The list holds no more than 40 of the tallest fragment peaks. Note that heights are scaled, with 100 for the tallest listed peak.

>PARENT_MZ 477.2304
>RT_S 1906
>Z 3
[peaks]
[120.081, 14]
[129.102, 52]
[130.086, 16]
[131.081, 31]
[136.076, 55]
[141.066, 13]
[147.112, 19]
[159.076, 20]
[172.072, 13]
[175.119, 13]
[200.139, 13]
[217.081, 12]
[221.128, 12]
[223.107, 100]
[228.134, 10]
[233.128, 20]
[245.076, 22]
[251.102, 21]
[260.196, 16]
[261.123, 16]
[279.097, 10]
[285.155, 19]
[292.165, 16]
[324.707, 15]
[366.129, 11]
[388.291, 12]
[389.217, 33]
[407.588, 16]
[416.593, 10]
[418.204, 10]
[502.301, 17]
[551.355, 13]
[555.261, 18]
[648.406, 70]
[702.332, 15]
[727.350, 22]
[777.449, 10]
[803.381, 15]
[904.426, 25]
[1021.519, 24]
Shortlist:
#1 GTSYDEEPYKIK - 90%
Molecular formula: C64H96N14O23; Monoisotopic mass: 1428.6773 Da; Explained intensity: 49%; Bond coverage: 8 of 11; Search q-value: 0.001; From protein: Dolichyl-diphosphooligosaccharide--protein glycosyltransferase subunit WBP1 (WBP1, P33767); Taxon: Saccharomyces cerevisiae; Precursor neutral mass: 1428.669 Da; Order not shown by the fragments: G1-T2, S3-Y4, D5-E6
Matched peaks: y1-H2O at 129.102; y1-NH3 at 130.086; a2 at 131.081; imm Y at 136.076; b2-H2O at 141.066; y1 at 147.112; b2 at 159.076; y2 at 260.196; y5²⁺ at 324.707; int SYD at 366.129; y3 at 388.291; int PYK at 389.217; int PYKI at 502.301; y4 at 551.355; y5 at 648.406; y6 at 777.449; y8 at 1021.519

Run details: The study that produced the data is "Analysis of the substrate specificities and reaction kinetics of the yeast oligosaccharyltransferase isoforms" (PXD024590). The sample under study is from Saccharomyces cerevisiae. Sample details: strain: BY4742 derivative; material: purified oligosaccharyltransferase complex; genotype: OST3 complex only (ost6 deletion, OST3 overexpression, OST4-1D4 tag); extract: tryptic peptides, EndoH deglycosylated. Protease for the digest: trypsin. Precursors were fragmented using HCD; instrument: Q Exactive.